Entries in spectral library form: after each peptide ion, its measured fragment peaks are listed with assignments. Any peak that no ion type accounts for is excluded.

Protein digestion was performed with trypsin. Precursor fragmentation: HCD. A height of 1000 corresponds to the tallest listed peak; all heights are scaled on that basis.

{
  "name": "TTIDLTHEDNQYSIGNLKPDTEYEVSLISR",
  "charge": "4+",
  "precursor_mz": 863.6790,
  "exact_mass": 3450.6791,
  "mz_array": [1536.787, 1500.659, 1431.645, 1408.698, 1268.575, 1243.585, 1196.614, 1140.520, 1092.575, 1026.477, 1011.033, 1002.517, 967.518, 966.525, 911.472, 910.975, 803.464, 768.898, 674.422, 634.793, 575.352, 570.762, 488.321, 375.238, 298.177, 285.156, 262.151, 242.185, 229.118, 215.139, 213.087, 203.103, 201.123, 187.144, 185.092, 175.120, 175.106, 173.128, 172.072, 136.076],
  "intensity_array": [66, 74, 70, 857, 209, 97, 90, 85, 95, 91, 246, 63, 175, 173, 237, 176, 207, 127, 342, 138, 521, 72, 146, 161, 75, 122, 93, 80, 70, 72, 82, 274, 165, 64, 104, 110, 167, 89, 95, 1000],
  "assignment": ["y13+", "b13-H2O+", "b12+", "y12+", "b11+", "b22++", "y10+", "b10+", "y19++", "b9+", "y18++", "y18-NH3++", "y17++", "y8+", "y16++ 13C", "y16++", "y7+", "y13++", "y6+", "b11++", "y5+", "b10++", "y4+", "y3+", "b3-H2O+", "internal IGN", "y2+", "internal LK", "internal ID", "internal TI", "internal PD", "b2+", "internal SI", "internal TI-CO", "b2-H2O+", "y1+", "a2+", "internal SI-CO", "internal GN", "imm Y"]
}
Confidence: confident, 99%

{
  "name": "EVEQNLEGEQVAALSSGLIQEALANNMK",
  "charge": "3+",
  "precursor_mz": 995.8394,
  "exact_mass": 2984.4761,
  "mz_array": [1475.749, 1397.652, 1388.717, 1326.635, 1301.689, 1255.595, 1156.506, 1131.587, 1028.456, 1018.502, 1001.472, 890.440, 842.386, 761.401, 713.340, 695.333, 690.360, 577.277, 506.239, 392.198, 242.150, 229.118, 211.109, 201.123, 147.113, 129.102],
  "intensity_array": [463, 250, 303, 207, 396, 179, 340, 578, 195, 731, 401, 463, 293, 405, 276, 219, 400, 645, 573, 196, 250, 940, 187, 1000, 347, 315],
  "assignment": ["y14+", "b13+", "y13+", "b12+", "y12+", "b11+", "b10+", "y10+", "b9+", "y9+", "y9-NH3+", "y8+", "b7+", "y7+", "b6+", "b6-H2O+", "y6+", "y5+", "y4+", "y3+", "internal VAA", "b2+", "b2-H2O+", "a2+", "y1+", "y1-H2O+"]
}
Confidence: probable, 90%